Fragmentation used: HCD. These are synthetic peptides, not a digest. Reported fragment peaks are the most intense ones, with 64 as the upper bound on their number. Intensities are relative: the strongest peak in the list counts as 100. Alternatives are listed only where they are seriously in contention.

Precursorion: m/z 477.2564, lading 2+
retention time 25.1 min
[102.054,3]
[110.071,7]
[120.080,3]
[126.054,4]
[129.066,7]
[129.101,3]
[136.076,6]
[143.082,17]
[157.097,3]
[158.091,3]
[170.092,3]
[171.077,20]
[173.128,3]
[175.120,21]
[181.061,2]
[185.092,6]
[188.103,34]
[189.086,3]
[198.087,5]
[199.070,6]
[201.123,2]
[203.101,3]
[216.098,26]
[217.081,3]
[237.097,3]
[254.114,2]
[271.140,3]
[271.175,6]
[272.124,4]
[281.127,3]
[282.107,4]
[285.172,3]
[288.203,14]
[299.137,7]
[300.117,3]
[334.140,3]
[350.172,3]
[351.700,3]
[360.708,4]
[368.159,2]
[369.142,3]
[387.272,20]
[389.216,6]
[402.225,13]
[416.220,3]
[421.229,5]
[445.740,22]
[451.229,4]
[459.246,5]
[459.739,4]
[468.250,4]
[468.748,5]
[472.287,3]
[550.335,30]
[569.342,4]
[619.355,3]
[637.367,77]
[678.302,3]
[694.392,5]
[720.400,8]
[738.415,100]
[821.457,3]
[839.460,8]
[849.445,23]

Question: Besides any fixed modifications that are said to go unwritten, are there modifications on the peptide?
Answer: None.

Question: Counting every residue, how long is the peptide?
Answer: The peptide has 8 residues.

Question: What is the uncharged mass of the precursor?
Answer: Subtract 1.00728 from the m/z and multiply the result by 2: 952.498 Da.

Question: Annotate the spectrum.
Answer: y1 +R at 175.12, y2 +L at 288.20, y3 +V at 387.27, y4 +Y at 550.34, y5 +S at 637.37, y6 +T at 738.42, y7 +T at 839.46, b2 +NT at 216.10, y1-NH3 at 158.09, y2-NH3 at 271.18, y5-H2O at 619.36, y6-H2O at 720.40, y6-H2O²⁺ at 360.71, y7-H2O at 821.46, b2-H2O at 198.09, b2-NH3 at 199.07, b3-H2O at 299.14, b3-NH3 at 300.12, a2 at 188.10, parent-H2O²⁺ at 468.25, parent-NH3²⁺ at 468.75, TS-H2O internal at 171.08, TT-H2O internal at 185.09, TS internal at 189.09, TT internal at 203.10, SYV internal at 350.17, immonium Y at 136.08

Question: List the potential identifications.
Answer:
- NTTSYVLR, very strong

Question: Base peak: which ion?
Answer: m/z 738.415 represents y6, namely the last 6 residues (TSYVLR), charge 1+.

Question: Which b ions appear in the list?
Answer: b2.

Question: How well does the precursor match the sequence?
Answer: Theoretical m/z 477.2562; mass error +0.5 ppm.